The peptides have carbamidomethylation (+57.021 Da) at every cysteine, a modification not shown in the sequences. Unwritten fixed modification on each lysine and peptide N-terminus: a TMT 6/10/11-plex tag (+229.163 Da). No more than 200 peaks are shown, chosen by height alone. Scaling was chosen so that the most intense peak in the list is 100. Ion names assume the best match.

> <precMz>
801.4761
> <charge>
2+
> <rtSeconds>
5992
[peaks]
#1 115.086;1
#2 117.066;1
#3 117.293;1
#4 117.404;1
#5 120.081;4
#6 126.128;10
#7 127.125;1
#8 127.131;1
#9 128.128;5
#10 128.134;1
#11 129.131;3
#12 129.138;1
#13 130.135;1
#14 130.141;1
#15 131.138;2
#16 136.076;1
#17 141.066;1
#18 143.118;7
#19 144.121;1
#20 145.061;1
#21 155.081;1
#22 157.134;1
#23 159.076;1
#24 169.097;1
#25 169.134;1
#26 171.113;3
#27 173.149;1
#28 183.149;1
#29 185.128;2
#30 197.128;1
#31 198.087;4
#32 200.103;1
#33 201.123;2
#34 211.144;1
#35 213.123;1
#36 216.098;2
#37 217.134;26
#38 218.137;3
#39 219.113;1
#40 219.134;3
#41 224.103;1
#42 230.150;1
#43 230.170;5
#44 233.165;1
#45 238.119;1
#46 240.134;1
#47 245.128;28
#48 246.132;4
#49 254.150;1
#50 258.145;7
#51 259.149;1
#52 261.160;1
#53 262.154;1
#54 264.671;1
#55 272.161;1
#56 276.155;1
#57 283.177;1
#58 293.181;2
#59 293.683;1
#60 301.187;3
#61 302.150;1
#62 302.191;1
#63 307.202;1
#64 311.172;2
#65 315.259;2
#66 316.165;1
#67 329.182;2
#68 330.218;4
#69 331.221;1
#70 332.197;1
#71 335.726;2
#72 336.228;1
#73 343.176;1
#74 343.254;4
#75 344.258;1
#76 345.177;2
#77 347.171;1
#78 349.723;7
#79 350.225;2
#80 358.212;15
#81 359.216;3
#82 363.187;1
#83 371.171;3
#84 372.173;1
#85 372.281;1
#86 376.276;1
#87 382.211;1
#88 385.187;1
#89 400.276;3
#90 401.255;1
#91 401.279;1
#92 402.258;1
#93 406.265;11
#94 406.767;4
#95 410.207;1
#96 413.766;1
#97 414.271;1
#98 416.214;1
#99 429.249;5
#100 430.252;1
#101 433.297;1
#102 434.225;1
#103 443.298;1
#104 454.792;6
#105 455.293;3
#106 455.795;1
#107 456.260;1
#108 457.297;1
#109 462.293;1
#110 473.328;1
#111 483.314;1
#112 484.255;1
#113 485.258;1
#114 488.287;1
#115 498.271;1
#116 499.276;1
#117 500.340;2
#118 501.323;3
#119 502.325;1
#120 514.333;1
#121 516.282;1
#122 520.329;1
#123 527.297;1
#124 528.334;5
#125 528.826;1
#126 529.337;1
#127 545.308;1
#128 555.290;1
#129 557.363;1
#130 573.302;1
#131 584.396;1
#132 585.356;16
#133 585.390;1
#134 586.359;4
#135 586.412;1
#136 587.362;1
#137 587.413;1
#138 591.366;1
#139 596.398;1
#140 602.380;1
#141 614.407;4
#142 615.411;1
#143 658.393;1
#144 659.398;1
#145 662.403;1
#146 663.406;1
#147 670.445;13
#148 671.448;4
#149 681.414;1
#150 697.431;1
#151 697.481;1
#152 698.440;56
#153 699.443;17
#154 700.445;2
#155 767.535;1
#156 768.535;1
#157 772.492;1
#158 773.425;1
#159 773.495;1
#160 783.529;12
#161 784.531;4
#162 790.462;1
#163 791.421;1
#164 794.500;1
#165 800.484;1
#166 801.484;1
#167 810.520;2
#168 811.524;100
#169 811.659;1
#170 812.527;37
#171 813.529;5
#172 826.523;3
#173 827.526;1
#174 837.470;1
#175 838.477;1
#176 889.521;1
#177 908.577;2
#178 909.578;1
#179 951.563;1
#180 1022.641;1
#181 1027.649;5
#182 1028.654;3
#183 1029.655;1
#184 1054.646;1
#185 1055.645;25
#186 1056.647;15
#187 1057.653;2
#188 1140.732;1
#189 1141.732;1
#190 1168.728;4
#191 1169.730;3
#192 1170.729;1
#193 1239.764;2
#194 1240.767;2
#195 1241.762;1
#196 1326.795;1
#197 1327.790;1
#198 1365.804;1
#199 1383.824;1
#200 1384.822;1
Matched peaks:
117.07,SG-CO internal
120.08,F immonium
126.13,reporter ion
127.13,reporter ion
127.13,reporter ion
128.13,reporter ion
128.13,reporter ion
129.13,reporter ion
129.14,reporter ion
130.14,reporter ion
130.14,reporter ion
131.14,reporter ion
141.07,AS-H2O internal
143.12,GL-CO internal
144.12,GL-CO internal M+1
145.06,SG internal
157.13,LA-CO internal
159.08,AS internal
171.11,GL internal
183.15,LP-CO internal
185.13,LA internal
198.09,ASG-H2O internal
201.12,y2-H2O
211.14,LP internal
216.10,ASG internal
217.13,PF-CO internal
218.14,PF-CO internal M+1
219.13,y2
230.17,intact tag
233.17,FL-CO internal
245.13,PF internal
246.13,PF internal M+1
254.15,LAS-H2O internal
258.15,y3-H2O
259.15,y3-H2O M+1
261.16,FL internal
272.16,LAS internal
276.16,y3
315.26,a1
329.18,LASG internal
332.20,FLA internal
343.25,b1
344.26,b1 M+1
345.18,y4-H2O
358.21,LPF internal
359.22,LPF internal M+1
363.19,y4
372.28,a2
400.28,b2
401.28,b2 M+1
416.21,y5-H2O
429.25,PFLA internal
430.25,PFLA internal M+1
434.23,y5
500.34,a3
516.28,PFLAS internal
528.33,b3
529.34,b3 M+1
557.36,a4
573.30,PFLASG internal
585.36,b4
586.36,b4 M+1
587.36,b4 M+2
670.45,a5
671.45,a5 M+1
681.41,b5-NH3
698.44,b5
699.44,b5 M+1
700.45,b5 M+2
773.43,y8-H2O
783.53,a6
784.53,a6 M+1
794.50,b6-NH3
801.48,precursor^2+
811.52,b6
812.53,b6 M+1
813.53,b6 M+2
908.58,b7
909.58,b7 M+1
1027.65,a8
1028.65,a8 M+1
1029.66,a8 M+2
1055.65,b8
1056.65,b8 M+1
1057.65,b8 M+2
1140.73,a9
1141.73,a9 M+1
1168.73,b9
1169.73,b9 M+1
1170.73,b9 M+2
1239.76,b10
1240.77,b10 M+1
1241.76,b10 M+2
1326.80,b11
1327.79,b11 M+1
1365.80,b12-H2O
1383.82,b12
1384.82,b12 M+1
Call: LGQGLLPFLASGLS
Reliability: 99%
Close rivals: -
Theoretical neutral mass: 1600.9391 Da
Error: -0.9 ppm
Intensity explained: 81%
Cleavages seen: 12 of 13
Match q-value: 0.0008
Organism: Synechococcus elongatus
Termini: one end was not made by the enzyme
Residues whose order the peaks leave open: L13-S14

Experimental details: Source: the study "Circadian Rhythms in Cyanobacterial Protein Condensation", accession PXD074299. organism=Synechococcus elongatus PCC 7942 = FACHB-805. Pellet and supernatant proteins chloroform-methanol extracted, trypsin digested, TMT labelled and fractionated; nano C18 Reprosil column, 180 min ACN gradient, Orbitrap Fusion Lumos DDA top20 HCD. The protein sample was treated with trypsin for digestion. Tandem mass spectra were obtained on Orbitrap Fusion Lumos by means of HCD fragmentation.